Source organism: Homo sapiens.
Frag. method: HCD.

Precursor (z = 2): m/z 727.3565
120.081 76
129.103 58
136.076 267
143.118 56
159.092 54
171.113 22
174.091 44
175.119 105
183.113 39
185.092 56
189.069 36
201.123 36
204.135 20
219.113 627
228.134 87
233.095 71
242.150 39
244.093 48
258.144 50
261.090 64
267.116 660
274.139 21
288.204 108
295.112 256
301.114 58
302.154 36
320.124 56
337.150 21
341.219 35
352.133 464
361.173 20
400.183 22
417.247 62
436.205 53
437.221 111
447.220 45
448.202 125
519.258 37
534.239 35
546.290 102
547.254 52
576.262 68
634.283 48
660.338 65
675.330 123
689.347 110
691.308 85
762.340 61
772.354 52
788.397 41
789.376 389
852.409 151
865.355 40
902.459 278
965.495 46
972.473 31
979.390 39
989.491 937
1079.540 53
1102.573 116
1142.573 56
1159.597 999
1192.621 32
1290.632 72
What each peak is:
175.119 → y1 +R
288.204 → y2 +I
417.247 → y3 +E
546.290 → y4 +E
675.330 → y5 +E
789.376 → y6 +N
902.459 → y7 +L
989.491 → y8 +S
1102.573 → y9 +L
1159.597 → y10 +G
1290.632 → y11 +M
295.112 → b2 +YM
352.133 → b3 +G
772.354 → y6-NH3
972.473 → y8-NH3
1142.573 → y10-NH3
534.239 → b5-H2O
267.116 → a2
143.118 → int GL-CO
171.113 → int GL
183.113 → int LS-H2O
189.069 → int MG
201.123 → int LS
228.134 → int LN
244.093 → int NE
258.144 → int GLS
302.154 → int MGL
136.076 → imm(Y)
ID: YMGLSLNEEEIR, probability 99%
Modifications: none
Formula: C62H100N16O22S
Calculated mass: 1452.6919 Da
Share of listed intensity explained: 68%
Source protein: Syntenin-1 (SDCBP, O00560)